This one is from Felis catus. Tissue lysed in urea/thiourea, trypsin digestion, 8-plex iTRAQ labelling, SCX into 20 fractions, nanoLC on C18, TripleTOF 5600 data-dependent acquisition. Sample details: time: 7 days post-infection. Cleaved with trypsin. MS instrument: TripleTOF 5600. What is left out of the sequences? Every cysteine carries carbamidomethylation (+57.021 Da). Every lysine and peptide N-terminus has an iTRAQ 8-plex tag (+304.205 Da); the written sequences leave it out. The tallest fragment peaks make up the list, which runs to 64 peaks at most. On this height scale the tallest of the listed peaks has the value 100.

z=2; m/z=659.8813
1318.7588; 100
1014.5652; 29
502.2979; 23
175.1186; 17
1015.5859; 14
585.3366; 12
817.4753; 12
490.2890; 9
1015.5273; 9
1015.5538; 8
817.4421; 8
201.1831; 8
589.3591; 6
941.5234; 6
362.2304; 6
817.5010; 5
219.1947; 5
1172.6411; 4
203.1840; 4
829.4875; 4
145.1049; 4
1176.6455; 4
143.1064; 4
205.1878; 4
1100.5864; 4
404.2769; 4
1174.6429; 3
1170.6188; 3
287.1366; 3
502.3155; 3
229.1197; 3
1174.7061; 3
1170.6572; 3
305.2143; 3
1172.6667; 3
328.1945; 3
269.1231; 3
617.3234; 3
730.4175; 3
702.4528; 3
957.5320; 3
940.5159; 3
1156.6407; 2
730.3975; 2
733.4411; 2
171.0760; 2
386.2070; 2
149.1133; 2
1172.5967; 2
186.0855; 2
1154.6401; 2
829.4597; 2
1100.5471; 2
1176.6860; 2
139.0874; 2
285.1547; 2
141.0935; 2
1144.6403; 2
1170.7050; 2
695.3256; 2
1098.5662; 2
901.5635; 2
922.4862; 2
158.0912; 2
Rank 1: GQVLDVVER
Estimated probability: 0.99
Precursor mass error: -6.0 ppm; Matched intensity: 50%; Bond coverage: 6 of 8; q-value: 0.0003; Protein: Laminin subunit beta 2 (LAMB2, A0ABI8ASV9); Location: 579-587; Precursor neutral mass: 1317.748 Da; Order not fixed by the main ion series: V6-E8
Peak labels: 158.0912: y1-NH3 | 175.1186: y1 | 287.1366: y2-NH3 | 305.2143: intact tag | 362.2304: b1 | 386.2070: y3-NH3 | 490.2890: b2 | 502.2979: y4 | 589.3591: b3 | 617.3234: y5 | 702.4528: b4 | 730.4175: y6 | 817.4753: b5 | 829.4875: y7 | 940.5159: y8-NH3 | 957.5320: y8 | 1144.6403: b8 | 1318.7588: p